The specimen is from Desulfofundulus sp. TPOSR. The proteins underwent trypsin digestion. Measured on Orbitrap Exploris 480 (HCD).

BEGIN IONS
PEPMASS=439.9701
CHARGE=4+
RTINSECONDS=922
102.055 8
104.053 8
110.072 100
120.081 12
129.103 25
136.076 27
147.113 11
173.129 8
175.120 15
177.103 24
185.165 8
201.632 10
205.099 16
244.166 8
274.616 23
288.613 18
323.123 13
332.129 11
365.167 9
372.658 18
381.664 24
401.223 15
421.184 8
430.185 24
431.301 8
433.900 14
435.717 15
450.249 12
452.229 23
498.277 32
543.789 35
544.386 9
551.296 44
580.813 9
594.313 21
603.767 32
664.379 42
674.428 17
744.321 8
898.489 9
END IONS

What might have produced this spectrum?
HGEDHSVPPHLVNYR
Confidence: 99%
Competing matches: n/a

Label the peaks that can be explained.
E immonium	102.06
H immonium	110.07
Y immonium	136.08
y1	175.12
b5(2+)	288.61
b6-18(2+)	323.12
b6(2+)	332.13
b10(3+)	365.17
b7-18(2+)	372.66
b7(2+)	381.66
y6(2+)	401.22
b8-18(2+)	421.18
b8(2+)	430.19
p-17(4+)	435.72
y3	452.23
y8(2+)	498.28
y4	551.30
y5	664.38
y7	898.49

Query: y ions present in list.
y1, y3, y4, y5, y6, y7 and y8.

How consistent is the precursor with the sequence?
The calculated value is m/z 439.9683, and the resulting error is +4.1 ppm.

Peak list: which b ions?
b5, b6, b7, b8 and b10.